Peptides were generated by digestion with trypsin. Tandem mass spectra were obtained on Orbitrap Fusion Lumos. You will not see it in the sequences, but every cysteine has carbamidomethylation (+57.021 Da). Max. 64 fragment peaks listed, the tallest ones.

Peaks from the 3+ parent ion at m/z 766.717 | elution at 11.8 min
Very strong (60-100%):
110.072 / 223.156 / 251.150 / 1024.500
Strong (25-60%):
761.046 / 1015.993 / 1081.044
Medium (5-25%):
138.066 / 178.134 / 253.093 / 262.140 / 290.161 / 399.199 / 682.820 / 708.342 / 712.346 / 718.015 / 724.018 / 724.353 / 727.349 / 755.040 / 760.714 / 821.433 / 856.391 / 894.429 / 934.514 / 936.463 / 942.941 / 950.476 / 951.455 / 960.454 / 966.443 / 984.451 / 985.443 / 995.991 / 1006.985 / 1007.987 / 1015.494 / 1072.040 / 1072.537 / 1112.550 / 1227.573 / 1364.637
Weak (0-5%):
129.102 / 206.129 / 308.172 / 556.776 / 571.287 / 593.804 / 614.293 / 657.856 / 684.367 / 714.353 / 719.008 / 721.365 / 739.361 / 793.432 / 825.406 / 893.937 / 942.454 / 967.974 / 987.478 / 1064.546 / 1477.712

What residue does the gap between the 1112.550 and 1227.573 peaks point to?
The peaks are 115.023 apart, matching asparagine (N) with deamidation with residue mass 115.027.

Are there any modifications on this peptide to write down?
Yes, record deamidation on N11.

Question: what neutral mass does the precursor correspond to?
First m/z − 1.00728, then × 3: 2297.129 Da.

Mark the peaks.
262.140 is y2, 399.199 is y3, 727.349 is y6, 856.391 is y7, 984.451 is y8, 1112.550 is y9, 556.776 is y9++, 1227.573 is y10, 614.293 is y10++, 1364.637 is y11, 682.820 is y11++, 1477.712 is y12, 739.361 is y12++, 995.991 is y17++, 1024.500 is y18++, 1081.044 is y19++, 251.150 is b2, 308.172 is b3, 708.342 is b7, 821.433 is b8, 934.514 is b9, 593.804 is b11++, 657.856 is b12++, 950.476 is b17++, 129.102 is y1-H2O, 966.443 is y8-H2O, 987.478 is y17-NH3++, 1015.494 is y18-H2O++, 1015.993 is y18-NH3++, 1072.040 is y19-H2O++, 1072.537 is y19-NH3++, 290.161 is b3-H2O, 223.156 is a2, 793.432 is a8, 760.714 is precursor-H2O+++, 761.046 is precursor-NH3+++, 253.093 is internal HN[Deamidated], 110.072 is H immonium

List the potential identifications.
HLGGSQQLLHN[Deamidated]KQEGRDHDK (99%)